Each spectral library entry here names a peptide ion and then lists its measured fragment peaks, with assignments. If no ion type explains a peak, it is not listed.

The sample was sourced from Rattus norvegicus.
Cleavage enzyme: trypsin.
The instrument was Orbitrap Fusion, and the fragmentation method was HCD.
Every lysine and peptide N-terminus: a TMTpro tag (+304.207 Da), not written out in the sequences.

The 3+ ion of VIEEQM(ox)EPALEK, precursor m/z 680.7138
305.2149	39	intact tag
376.2886	21	a1
404.2837	49	b1
451.3208	100	y1
517.3681	47	b2
562.3532	25	y2-H2O
580.3641	31	y2
646.4111	45	b3
693.4482	20	y3
764.4850	13	y4
775.4533	27	b4
861.5379	19	y5
903.5120	19	b5
Chance of being right: 99%

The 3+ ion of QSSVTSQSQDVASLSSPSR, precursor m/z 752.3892
175.1194	29	y1
198.0878	14	internal SQ-H2O
201.1238	11	internal VT
216.0984	39	internal SQ
244.0931	14	internal QD
305.2150	12	intact tag
331.1256	27	internal SQD
342.1779	43	y3-NH3
359.2043	29	y3
433.2738	35	b1
446.2365	34	y4
520.3063	29	b2
533.2689	51	y5
589.3277	39	b3-H2O
607.3386	98	b3
646.3530	20	y6
678.4116	23	a4
688.3964	23	b4-H2O
706.4067	88	b4
733.3853	57	y7
786.4119	11	y8-H2O
789.4440	14	b5-H2O
804.4218	100	y8
807.4548	49	b5
876.4751	18	b6-H2O
894.4858	21	b6
903.4913	43	y9
1018.5186	34	y10
1022.5439	14	b7
1146.5802	12	y11
1233.6093	26	y12
Chance of being right: 99%